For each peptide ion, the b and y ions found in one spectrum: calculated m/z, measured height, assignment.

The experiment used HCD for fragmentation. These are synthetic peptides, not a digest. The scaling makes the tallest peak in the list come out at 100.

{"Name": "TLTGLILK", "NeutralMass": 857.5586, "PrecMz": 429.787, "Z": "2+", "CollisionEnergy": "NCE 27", "mz_array": [147.113,215.139,260.197,316.187,322.721,373.281,379.263,486.365,543.386,644.434,757.518], "intensity_array": [6,28,7,1,1,4,2,1,11,100,6], "annotation": ["y1","b2","y2","b3","y6^2","y3","y7^2","y4","y5","y6","y7"]}

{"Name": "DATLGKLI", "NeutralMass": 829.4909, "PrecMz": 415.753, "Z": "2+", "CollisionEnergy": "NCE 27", "mz_array": [132.102,187.071,245.186,272.197,288.119,322.721,350.205,373.281,401.203,430.302,458.225,543.386,586.320,644.434,699.404,715.471], "intensity_array": [27,62,28,7,36,12,2,9,3,100,4,50,3,41,17,1], "annotation": ["y1","b2","y2","y5^2","b3","y6^2","b7^2","y3","b4","y4","b5","y5","b6","y6","b7","y7"]}

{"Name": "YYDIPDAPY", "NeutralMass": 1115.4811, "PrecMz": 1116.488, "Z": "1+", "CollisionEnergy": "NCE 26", "mz_array": [182.081,279.134,327.134,350.171,442.161,465.198,555.245,562.251,652.298,675.335,767.325,838.362,935.415], "intensity_array": [1,36,4,11,34,1,9,100,2,7,1,22,1], "annotation": ["y1","y2","b2","y3","b3","y4","b4","y5","b5","y6","b6","b7","b8"]}

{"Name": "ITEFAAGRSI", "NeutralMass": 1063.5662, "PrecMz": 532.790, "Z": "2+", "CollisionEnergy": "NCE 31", "mz_array": [132.102,215.139,219.134,287.669,344.182,361.203,375.235,432.257,467.243,476.248,491.250,503.294,562.287,574.331,721.399,846.447,850.442,933.479,951.489], "intensity_array": [1,34,3,3,10,4,4,40,3,1,2,71,2,91,96,3,100,5,50], "annotation": ["y1","b2","y2","y6^2","b3","y7^2","y3","y4","b9^2","y9^2","b4","y5","b5","y6","y7","b8","y8","b9","y9"]}

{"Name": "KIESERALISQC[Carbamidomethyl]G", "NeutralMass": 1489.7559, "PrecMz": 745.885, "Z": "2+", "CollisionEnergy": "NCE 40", "mz_array": [236.070,242.186,364.129,371.229,372.206,407.725,464.267,520.809,564.245,564.325,587.304,628.354,677.329,743.405,814.442,904.467,927.526,1033.510,1040.610,1120.542,1127.642,1249.584,1255.700,1362.668], "intensity_array": [100,9,7,5,2,5,8,3,2,3,4,1,1,11,12,10,22,3,9,15,8,26,5,8], "annotation": ["y2","b2","y3","b3","b6^2","b7^2","b8^2","b9^2","y5","b10^2","b5","b11^2","y6","b6","b7","y8","b8","y9","b9","y10","b10","y11","b11","y12"]}

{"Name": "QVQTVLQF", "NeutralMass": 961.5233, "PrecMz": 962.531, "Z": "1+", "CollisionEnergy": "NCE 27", "mz_array": [228.134,294.145,356.193,407.229,457.241,506.297,556.309,607.345,669.393,735.404,797.452], "intensity_array": [35,29,63,23,84,6,100,13,67,17,27], "annotation": ["b2","y2","b3","y3","b4","y4","b5","y5","b6","y6","b7"]}

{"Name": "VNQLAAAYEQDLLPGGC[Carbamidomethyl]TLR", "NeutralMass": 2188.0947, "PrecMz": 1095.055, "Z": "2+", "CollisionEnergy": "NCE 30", "mz_array": [175.119,214.119,288.203,342.177,389.251,455.261,526.298,549.281,597.336,606.303,663.324,668.373,760.377,761.372,831.436,873.461,960.479,986.545,1088.537,1101.572,1203.564,1229.631,1316.648,1358.673,1429.732,1521.737,1592.774,1663.811,1734.848,1847.932], "intensity_array": [4,5,1,20,1,6,6,1,6,2,4,6,100,33,3,15,2,10,1,7,2,9,2,13,1,19,13,11,7,2], "annotation": ["y1","b2","y2","b3","y3","b4","b5","y4","b6","y5","y6","b7","y7","y13^2","b8","y8","b9","y9","b10","y10","b11","y11","b12","y12","b13","y13","y14","y15","y16","y17"]}

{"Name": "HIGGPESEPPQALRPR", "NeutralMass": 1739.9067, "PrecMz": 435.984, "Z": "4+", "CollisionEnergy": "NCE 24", "mz_array": [175.119,231.627,251.150,272.172,296.148,306.701,312.191,339.664,365.193,370.730,419.256,427.230,459.581,462.246,467.783,532.304,575.820,591.289,640.341,678.321,740.453,807.363,837.505], "intensity_array": [1,5,4,1,3,1,17,2,28,1,19,5,1,1,100,7,25,13,4,7,1,3,1], "annotation": ["y1","b5^2","b2","y2","b6^2","y5^2","y8^3","b7^2","b4","y6^2","y7^2","y11^3","y12^3","b5","y8^2","y9^2","y10^2","b6","y11^2","b7","y6","b8","y7"]}

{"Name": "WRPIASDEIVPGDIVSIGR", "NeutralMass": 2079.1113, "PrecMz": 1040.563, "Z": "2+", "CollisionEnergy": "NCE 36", "mz_array": [175.119,343.188,345.224,644.409,826.421,913.510,955.463,1012.579,1068.547,1167.616,1254.705,1436.717,1737.938], "intensity_array": [64,56,12,100,62,64,18,13,17,44,67,71,35], "annotation": ["y1","b2","y3","y6","b7","y9","b8","y10","b9","b10","y12","b13","y17"]}

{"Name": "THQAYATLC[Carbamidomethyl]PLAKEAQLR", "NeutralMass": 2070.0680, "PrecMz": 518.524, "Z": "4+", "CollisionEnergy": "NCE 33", "mz_array": [175.119,239.114,288.203,342.542,367.172,416.262,438.210,464.782,487.299,513.309,545.296,593.324,601.273,649.866,672.310,700.390,735.909,744.436,773.358,815.473,886.442,928.557,1025.610], "intensity_array": [41,25,6,9,24,5,37,13,15,100,6,68,25,18,17,20,12,15,12,34,5,8,33], "annotation": ["y1","b2","y2","y9^3","b3","y3","b4","y8^2","y4","y9^2","y14^3","y10^2","b5","y11^2","b6","y12^2","y13^2","y6","b7","y7","b8","y8","y9"]}

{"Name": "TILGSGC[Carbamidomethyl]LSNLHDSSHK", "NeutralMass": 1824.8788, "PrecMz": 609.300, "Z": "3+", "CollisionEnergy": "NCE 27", "mz_array": [147.113,215.139,284.172,328.223,458.236,512.744,569.286,573.263,649.301,677.812,710.322,721.328,749.839,806.381,823.406,862.923,937.449,1024.481,1137.565], "intensity_array": [1,22,1,2,2,1,2,3,2,7,4,12,48,100,2,1,1,5,3], "annotation": ["y1","b2","y2","b3","y4","y9^2","y10^2","y5","y11^2","y12^2","y6","y13^2","y14^2","y15^2","y7","y16^2","y8","y9","y10"]}